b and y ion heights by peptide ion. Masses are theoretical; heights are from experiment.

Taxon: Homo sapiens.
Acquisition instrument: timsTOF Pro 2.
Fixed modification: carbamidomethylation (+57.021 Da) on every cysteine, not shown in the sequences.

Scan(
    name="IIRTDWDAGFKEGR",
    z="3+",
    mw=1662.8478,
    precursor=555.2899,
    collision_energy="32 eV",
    mass_to_charge=[1175.584, 1065.511, 1028.516, 971.495, 900.457, 879.432, 785.430, 775.889, 764.405, 719.347, 716.865, 693.368, 636.346, 599.351, 533.259, 514.762, 489.278, 484.324, 450.732, 440.220, 393.219, 382.706, 361.183, 347.188, 318.677],
    abundance=[181, 349, 230, 208, 999, 208, 199, 331, 482, 239, 354, 495, 385, 433, 318, 110, 712, 208, 482, 902, 411, 345, 225, 287, 645],
    ion=["b10", "y9", "b9", "b8", "b7", "y8", "b6", "y13++", "y7", "y12++", "b12++", "y6", "y5", "b5", "y9++", "b9++", "y4", "b4", "b7++", "y8++", "b6++", "y7++", "y3", "y6++", "y5++"]
)

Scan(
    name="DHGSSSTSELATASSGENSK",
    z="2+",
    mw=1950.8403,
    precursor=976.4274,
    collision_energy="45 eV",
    mass_to_charge=[1244.539, 1072.454, 1001.417, 880.401, 621.284, 571.211],
    abundance=[86, 999, 509, 221, 519, 922],
    ion=["b13", "b11", "b10", "y9", "y6", "b6"]
)

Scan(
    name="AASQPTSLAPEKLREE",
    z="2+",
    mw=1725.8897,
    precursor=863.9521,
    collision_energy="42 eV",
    mass_to_charge=[1369.732, 1272.679, 1181.616, 1171.632, 1084.600, 971.516, 900.479, 827.426, 756.389, 674.383, 643.305, 546.288, 358.172],
    abundance=[999, 559, 526, 311, 451, 548, 666, 677, 473, 548, 408, 763, 623],
    ion=["y12", "y11", "b12", "y10", "y9", "y8", "y7", "b9", "b8", "y5", "b7", "y4", "b4"]
)

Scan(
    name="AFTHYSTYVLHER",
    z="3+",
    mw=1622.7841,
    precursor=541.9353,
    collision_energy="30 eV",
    mass_to_charge=[1167.579, 1004.516, 971.426, 816.436, 808.362, 707.315, 703.347, 653.373, 652.823, 620.283, 554.305, 535.751, 459.246, 457.219, 441.220],
    abundance=[162, 404, 272, 859, 507, 419, 742, 264, 551, 301, 198, 911, 992, 595, 999],
    ion=["y9", "y8", "b8", "y6", "b7", "b6", "y11++", "y5", "y10++", "b5", "y4", "b9++", "y7++", "b4", "y3"]
)

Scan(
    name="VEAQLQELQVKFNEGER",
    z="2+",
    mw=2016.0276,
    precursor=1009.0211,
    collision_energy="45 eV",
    mass_to_charge=[1348.686, 1219.643, 1106.559, 1039.542, 978.500, 879.432, 798.399, 751.337, 604.269, 541.298, 428.214],
    abundance=[288, 401, 174, 386, 265, 288, 538, 583, 999, 666, 590],
    ion=["y11", "y10", "y9", "b9", "y8", "y7", "b7", "y6", "y5", "b5", "b4"]
)

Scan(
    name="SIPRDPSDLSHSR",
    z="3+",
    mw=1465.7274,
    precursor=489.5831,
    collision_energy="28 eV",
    mass_to_charge=[1068.532, 1013.465, 981.500, 898.438, 868.416, 714.353, 690.355, 633.813, 599.326, 569.304, 486.242, 399.210],
    abundance=[296, 694, 457, 76, 728, 508, 660, 999, 440, 195, 169, 517],
    ion=["b10", "y9", "b9", "y8", "b8", "y6", "y12++", "y11++", "y5", "b5", "y4", "y3"]
)

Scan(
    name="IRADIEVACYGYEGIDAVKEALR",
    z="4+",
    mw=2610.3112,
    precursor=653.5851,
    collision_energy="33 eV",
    mass_to_charge=[1420.743, 1200.658, 1191.583, 1071.616, 1062.525, 1028.519, 1014.594, 957.475, 907.941, 901.510, 872.422, 868.489, 797.452, 792.407, 786.483, 715.446, 710.875, 698.383, 682.364, 616.378, 600.833, 569.341, 536.311, 488.283, 456.257, 451.259, 434.748, 393.745, 359.240],
    abundance=[516, 529, 397, 450, 377, 596, 417, 820, 741, 622, 562, 377, 820, 615, 549, 344, 999, 430, 622, 185, 582, 278, 582, 721, 298, 628, 331, 483, 337],
    ion=["y13", "y11", "b10", "y10", "b19++", "b9", "y9", "y17++", "y16++", "y8", "y15++", "b8", "b7", "y14++", "y7", "y6", "y13++", "b6", "y12++", "y5", "y11++", "b5", "y10++", "y4", "b4", "y8++", "b8++", "y7++", "y3"]
)

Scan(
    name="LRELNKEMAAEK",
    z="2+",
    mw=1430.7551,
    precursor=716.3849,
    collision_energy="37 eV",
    mass_to_charge=[1285.657, 1156.614, 1014.540, 883.500, 806.408, 626.362, 347.193, 276.155],
    abundance=[381, 721, 494, 958, 999, 505, 927, 587],
    ion=["b11", "b10", "b8", "b7", "y7", "b5", "y3", "y2"]
)

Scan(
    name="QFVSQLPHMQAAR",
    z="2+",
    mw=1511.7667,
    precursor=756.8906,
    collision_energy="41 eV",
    mass_to_charge=[1237.647, 1138.579, 1068.530, 1051.547, 937.489, 923.488, 810.404, 713.351, 703.377, 590.293, 576.292, 462.235, 445.252, 375.203, 317.193, 276.134],
    abundance=[226, 221, 203, 52, 259, 698, 999, 137, 236, 226, 306, 297, 250, 325, 561, 500],
    ion=["y11", "y10", "b9", "y9", "b8", "y8", "y7", "y6", "b6", "b5", "y5", "b4", "y4", "b3", "y3", "b2"]
)

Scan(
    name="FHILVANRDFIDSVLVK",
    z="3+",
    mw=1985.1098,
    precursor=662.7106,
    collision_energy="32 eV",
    mass_to_charge=[920.545, 920.509, 920.028, 870.975, 851.499, 795.451, 794.956, 773.477, 738.414, 721.383, 688.880, 681.408, 610.371, 545.366, 511.303, 476.280, 398.229, 398.219, 285.135],
    abundance=[241, 373, 577, 406, 999, 450, 423, 428, 494, 274, 587, 269, 395, 560, 373, 489, 472, 933, 472],
    ion=["y8", "b16++", "y16++", "b15++", "y15++", "b7", "y14++", "y7", "y13++", "b12++", "y12++", "b6", "b5", "y5", "b4", "b8++", "b7++", "b3", "b2"]
)

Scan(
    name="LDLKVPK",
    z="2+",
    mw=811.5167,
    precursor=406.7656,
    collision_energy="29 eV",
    mass_to_charge=[699.440, 666.419, 584.413, 569.366, 471.329, 470.297, 343.234, 342.202, 244.166],
    abundance=[883, 553, 719, 446, 512, 949, 726, 198, 999],
    ion=["y6", "b6", "y5", "b5", "y4", "b4", "y3", "b3", "y2"]
)

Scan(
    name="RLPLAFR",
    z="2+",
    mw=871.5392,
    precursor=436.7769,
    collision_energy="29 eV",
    mass_to_charge=[716.445, 698.435, 603.361, 551.366, 506.309, 480.329, 393.224, 322.187],
    abundance=[518, 343, 999, 456, 481, 768, 325, 431],
    ion=["y6", "b6", "y5", "b5", "y4", "b4", "y3", "y2"]
)

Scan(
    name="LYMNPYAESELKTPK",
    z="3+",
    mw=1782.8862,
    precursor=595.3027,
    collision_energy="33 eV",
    mass_to_charge=[1262.663, 931.509, 802.467, 715.435, 631.835, 586.392, 345.213],
    abundance=[737, 999, 599, 937, 662, 937, 774],
    ion=["y11", "y8", "y7", "y6", "y11++", "y5", "y3"]
)

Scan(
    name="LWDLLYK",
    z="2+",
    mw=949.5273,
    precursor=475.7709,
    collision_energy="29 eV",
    mass_to_charge=[837.451, 641.366, 415.198, 310.176, 300.171],
    abundance=[525, 139, 999, 561, 365],
    ion=["y6", "b5", "b3", "y2", "b2"]
)